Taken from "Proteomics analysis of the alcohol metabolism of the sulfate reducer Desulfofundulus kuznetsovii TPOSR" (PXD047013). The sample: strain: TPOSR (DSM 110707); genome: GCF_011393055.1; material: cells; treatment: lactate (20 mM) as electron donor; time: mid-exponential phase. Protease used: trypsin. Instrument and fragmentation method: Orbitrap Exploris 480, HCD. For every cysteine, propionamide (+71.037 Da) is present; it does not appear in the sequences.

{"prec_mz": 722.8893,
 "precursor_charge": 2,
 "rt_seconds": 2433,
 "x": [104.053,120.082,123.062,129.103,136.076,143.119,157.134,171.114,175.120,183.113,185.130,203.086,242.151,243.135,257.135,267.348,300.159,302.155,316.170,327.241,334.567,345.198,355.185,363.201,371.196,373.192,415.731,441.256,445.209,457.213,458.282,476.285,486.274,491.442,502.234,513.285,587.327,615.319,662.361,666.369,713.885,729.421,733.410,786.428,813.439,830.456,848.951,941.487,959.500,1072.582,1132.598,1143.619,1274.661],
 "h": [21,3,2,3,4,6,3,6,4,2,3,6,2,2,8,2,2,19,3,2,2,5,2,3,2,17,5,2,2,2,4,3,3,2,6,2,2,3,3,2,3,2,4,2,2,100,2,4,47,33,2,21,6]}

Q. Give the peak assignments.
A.
175.120 → y_1 +R
363.201 → y_3 +TS
476.285 → y_4 +I
662.361 → y_5 +W
733.410 → y_6 +A
830.456 → y_7 +P
415.731 → y_7++
959.500 → y_8 +E
1072.582 → y_9 +L
1143.619 → y_10 +A
1274.661 → y_11 +M
171.114 → b_2 +GL
302.155 → b_3 +M
373.192 → b_4 +A
486.274 → b_5 +L
615.319 → b_6 +E
941.487 → y_8-H2O
355.185 → b_4-H2O
143.119 → a_2
345.198 → a_4
458.282 → a_5
587.327 → a_6
713.885 → parent-H2O++
157.134 → int(AL-CO)
185.130 → int(AL)
203.086 → int(MA)
243.135 → int(LE)
316.170 → int(LMA)
104.053 → imm(M)

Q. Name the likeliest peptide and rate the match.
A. GLMALEPAWITSR
Match probability: 99%

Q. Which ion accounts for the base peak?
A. At m/z 830.456 the ion is y_7, which denotes the last 7 residues (PAWITSR), charge 1+.